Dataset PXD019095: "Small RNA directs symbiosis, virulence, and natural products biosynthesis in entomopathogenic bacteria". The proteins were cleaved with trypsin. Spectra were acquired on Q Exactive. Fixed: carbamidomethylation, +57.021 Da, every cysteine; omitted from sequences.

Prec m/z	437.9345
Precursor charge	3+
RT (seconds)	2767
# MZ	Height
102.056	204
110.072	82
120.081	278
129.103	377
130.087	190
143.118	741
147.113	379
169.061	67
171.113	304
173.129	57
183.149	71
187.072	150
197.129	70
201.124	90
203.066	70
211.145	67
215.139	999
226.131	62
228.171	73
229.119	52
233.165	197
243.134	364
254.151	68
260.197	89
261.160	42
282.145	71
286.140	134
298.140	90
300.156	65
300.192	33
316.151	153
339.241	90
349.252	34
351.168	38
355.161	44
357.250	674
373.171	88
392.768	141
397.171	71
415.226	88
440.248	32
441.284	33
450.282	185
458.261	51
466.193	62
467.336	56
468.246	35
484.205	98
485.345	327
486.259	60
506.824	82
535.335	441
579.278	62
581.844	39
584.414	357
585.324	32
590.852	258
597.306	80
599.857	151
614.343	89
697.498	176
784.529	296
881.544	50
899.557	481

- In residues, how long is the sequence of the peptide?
  The peptide is 12 residues long.

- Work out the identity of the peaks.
  m/z 215.139: a2
m/z 143.118: internal-GL-CO
m/z 357.250: y3
m/z 899.557: y8
m/z 535.335: y10 2+
m/z 147.113: y1
m/z 129.103: y1-H2O
m/z 243.134: b2
m/z 584.414: y5
m/z 485.345: y4
m/z 171.113: internal-GL
m/z 784.529: y7
m/z 590.852: y11-H2O 2+
m/z 102.056: imm(E)
m/z 130.087: y1-NH3
m/z 450.282: y8 2+
m/z 697.498: y6
m/z 316.151: internal-LDS
m/z 599.857: y11 2+
m/z 187.072: internal-EG
m/z 392.768: y7 2+
m/z 286.140: internal-GLD
m/z 201.124: internal-SL
m/z 339.241: y3-H2O
m/z 298.140: internal-LDS-H2O
m/z 260.197: y2
m/z 373.171: internal-GLDS
m/z 415.226: internal-DSLV
m/z 506.824: y9 2+
m/z 228.171: internal-VK
m/z 282.145: b3-H2O
m/z 183.149: internal-PL-CO
m/z 203.066: internal-DS
m/z 211.145: internal-PL
m/z 169.061: internal-EG-H2O
m/z 300.156: b3
m/z 173.129: internal-SL-CO
m/z 467.336: y4-H2O
m/z 229.119: internal-LD
m/z 881.544: y8-H2O
m/z 349.252: y6 2+
m/z 300.192: internal-SLV

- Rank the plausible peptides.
  LEGLDSLVKPLK
Assignment confidence: firm, 99%

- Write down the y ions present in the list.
  y1, y2, y3, y4, y5, y6, y7, y8, y9, y10 and y11.

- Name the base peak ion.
  The ion a2 gives the peak at m/z 215.139; it corresponds to the first 2 residues (LE), charge 1+, minus CO.